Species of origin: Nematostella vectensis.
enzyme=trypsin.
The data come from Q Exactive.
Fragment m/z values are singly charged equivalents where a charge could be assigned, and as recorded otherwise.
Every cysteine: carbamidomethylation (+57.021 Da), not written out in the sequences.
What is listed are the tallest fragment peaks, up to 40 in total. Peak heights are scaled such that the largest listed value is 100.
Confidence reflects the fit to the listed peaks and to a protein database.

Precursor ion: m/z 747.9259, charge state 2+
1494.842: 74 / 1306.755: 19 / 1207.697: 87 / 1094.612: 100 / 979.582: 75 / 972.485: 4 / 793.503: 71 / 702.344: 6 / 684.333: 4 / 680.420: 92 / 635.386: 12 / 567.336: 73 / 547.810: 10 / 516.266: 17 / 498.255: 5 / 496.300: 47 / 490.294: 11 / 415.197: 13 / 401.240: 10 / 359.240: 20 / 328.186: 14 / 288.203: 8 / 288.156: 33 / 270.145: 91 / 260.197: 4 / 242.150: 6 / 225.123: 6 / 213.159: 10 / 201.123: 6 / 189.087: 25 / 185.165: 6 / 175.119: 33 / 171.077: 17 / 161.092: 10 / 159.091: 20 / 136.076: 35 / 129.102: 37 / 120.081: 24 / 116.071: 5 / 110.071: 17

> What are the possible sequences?
STVLDWLLAHAIR - 0.99

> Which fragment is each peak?
1094.612 → y9
680.420 → y6
270.145 → b3-18
1207.697 → y10
979.582 → y8
1494.842 → p
567.336 → y5
793.503 → y7
496.300 → y4
288.156 → b3
175.119 → y1
189.087 → b2
359.240 → y3
159.091 → imm(W)
1306.755 → y11
516.266 → b5
171.077 → b2-18
110.071 → imm(H)
328.186 → VLD internal
415.197 → LDW internal
490.294 → y8(2+)
547.810 → y9(2+)
213.159 → VL internal
401.240 → b4
161.092 → a2
288.203 → y2
185.165 → VL-28 internal
201.123 → TV internal
702.344 → b6
498.255 → b5-18
684.333 → b6-18